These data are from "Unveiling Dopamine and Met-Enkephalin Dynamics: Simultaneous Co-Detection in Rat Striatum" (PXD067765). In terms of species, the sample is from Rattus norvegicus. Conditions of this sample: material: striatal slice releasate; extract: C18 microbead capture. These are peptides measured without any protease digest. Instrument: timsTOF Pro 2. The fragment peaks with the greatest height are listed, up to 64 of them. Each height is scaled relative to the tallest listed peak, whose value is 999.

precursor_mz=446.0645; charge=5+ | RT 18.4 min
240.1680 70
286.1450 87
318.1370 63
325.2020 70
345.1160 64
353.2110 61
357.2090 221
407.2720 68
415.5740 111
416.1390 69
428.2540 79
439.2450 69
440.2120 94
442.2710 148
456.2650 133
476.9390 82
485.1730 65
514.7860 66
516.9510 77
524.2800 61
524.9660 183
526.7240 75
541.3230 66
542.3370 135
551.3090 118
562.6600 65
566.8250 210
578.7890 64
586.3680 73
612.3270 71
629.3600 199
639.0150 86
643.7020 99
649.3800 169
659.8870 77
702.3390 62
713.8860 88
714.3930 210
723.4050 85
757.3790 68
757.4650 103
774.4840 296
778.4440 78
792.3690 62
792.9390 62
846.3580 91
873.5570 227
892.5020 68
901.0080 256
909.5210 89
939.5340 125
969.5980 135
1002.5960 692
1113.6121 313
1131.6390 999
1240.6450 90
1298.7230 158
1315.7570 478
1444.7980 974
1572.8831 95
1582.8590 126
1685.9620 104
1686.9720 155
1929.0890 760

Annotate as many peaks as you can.
1131.6390: y9+
1444.7980: y12+
1929.0890: y16+
1002.5960: y8+
1315.7570: y11+
1113.6121: y9-H2O+
774.4840: y6+
901.0080: y15++
873.5570: y7+
357.2090: int IKD
714.3930: y12-NH3++
629.3600: y5-NH3+
524.9660: y13+++
649.3800: y11-H2O++
1298.7230: y11-NH3+
1686.9720: y14+ isotope
456.2650: b8++
415.5740: y10+++
1685.9620: y14+
757.4650: y6-NH3+
643.7020: y16+++
1572.8831: y13+
713.8860: y12-H2O++
778.4440: y13-NH3++
439.2450: y11+++
892.5020: y15-NH3++
541.3230: b5+
562.6600: y14+++

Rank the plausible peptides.
LAIKDIKEAIEEVKTRTIR (99%)

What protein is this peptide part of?
Amyloid-beta A4 precursor protein-binding family A member 1 (Apba1, O35430), residues 350 to 368.